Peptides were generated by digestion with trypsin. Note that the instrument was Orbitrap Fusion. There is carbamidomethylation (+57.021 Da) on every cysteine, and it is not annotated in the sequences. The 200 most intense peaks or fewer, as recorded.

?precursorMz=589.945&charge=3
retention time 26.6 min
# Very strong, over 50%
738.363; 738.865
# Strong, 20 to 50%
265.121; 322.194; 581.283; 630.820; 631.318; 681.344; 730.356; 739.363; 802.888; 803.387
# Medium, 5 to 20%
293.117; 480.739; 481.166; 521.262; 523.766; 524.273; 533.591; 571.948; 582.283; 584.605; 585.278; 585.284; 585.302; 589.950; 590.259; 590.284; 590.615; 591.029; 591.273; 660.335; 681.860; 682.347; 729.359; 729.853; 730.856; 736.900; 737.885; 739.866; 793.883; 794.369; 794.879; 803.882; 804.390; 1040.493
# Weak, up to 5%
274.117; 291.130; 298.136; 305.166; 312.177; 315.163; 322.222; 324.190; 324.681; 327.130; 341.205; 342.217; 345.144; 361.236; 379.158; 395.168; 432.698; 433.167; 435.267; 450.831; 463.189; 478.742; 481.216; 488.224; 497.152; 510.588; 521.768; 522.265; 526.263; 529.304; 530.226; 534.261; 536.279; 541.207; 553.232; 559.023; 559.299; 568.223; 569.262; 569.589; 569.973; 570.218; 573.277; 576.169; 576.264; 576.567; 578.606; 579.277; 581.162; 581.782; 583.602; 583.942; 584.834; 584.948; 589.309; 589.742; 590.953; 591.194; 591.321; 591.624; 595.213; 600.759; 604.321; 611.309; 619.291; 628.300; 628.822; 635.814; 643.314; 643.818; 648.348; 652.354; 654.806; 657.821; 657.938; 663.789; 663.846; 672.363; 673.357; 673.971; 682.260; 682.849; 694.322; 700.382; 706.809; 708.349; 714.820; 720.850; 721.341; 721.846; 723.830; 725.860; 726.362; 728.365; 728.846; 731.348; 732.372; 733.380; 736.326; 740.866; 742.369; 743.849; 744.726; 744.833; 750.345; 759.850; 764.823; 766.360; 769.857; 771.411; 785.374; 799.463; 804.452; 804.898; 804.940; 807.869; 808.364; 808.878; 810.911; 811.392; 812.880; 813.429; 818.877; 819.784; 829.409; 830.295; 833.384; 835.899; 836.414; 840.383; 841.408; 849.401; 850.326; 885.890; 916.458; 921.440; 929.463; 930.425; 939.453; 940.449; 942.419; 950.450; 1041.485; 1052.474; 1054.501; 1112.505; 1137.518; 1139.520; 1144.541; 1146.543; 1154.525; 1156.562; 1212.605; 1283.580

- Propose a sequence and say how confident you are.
  - YENTVDNERIPDFR | 99%

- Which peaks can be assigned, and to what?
  265.121 -> a2, 293.117 -> b2, 305.166 -> y2-NH3, 322.194 -> y2, 379.158 -> a3, 523.766 -> y8^2, 534.261 -> y4, 581.283 -> y9^2, 581.782 -> y9^2 M+1, 583.942 -> parent-H2O^3, 589.950 -> parent^3, 590.284 -> parent^3 M+1, 590.615 -> parent^3 M+2, 590.953 -> parent^3 M+3, 630.820 -> y10^2, 631.318 -> y10^2 M+1, 681.344 -> y11^2, 714.820 -> b12-H2O^2, 723.830 -> b12^2, 729.359 -> y12-H2O^2, 729.853 -> y12-NH3^2, 730.356 -> y12-NH3^2 M+1, 730.856 -> y12-NH3^2 M+2, 738.363 -> y12^2, 738.865 -> y12^2 M+1, 739.363 -> y12^2 M+2, 739.866 -> y12^2 M+3, 793.883 -> y13-H2O^2, 794.369 -> y13-NH3^2, 802.888 -> y13^2, 803.387 -> y13^2 M+1, 803.882 -> y13^2 M+2, 804.390 -> y13^2 M+3, 1144.541 -> y9-NH3